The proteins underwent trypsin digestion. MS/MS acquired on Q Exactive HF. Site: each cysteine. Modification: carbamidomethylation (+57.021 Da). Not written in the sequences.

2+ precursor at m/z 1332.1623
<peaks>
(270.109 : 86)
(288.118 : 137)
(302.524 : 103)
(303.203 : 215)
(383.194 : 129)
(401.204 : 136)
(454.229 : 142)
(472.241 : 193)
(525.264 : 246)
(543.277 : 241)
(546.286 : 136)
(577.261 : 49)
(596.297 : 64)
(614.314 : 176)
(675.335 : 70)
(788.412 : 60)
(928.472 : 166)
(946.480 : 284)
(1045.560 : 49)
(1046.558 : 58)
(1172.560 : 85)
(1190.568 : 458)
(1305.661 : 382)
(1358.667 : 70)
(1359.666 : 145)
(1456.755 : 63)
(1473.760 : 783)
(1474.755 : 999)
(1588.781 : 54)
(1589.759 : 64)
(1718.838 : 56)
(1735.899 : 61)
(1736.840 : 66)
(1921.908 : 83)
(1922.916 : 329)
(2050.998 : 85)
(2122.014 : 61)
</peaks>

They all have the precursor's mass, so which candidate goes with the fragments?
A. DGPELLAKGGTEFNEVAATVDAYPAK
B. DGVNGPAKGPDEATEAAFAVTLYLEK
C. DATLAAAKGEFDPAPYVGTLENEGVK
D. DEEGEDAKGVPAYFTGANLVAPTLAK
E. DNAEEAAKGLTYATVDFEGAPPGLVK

C, namely DATLAAAKGEFDPAPYVGTLENEGVK.

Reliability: very strong, 99%
Ion assignments:
ion	m/z
b3-H2O	270.109
b3	288.118
y3	303.203
b4-H2O	383.194
b4	401.204
b5-H2O	454.229
b5	472.241
b6-H2O	525.264
b6	543.277
y5	546.286
b7-H2O	596.297
b7	614.314
y6	675.335
y7	788.412
b10	928.472
y9	946.480
y10	1045.560
y10 isotope	1046.558
b12-H2O	1172.560
b12	1190.568
y12	1305.661
b14	1358.667
y13-NH3	1359.666
y14	1473.760
y14 isotope	1474.755
y15	1588.781
y16-NH3	1718.838
y18	1921.908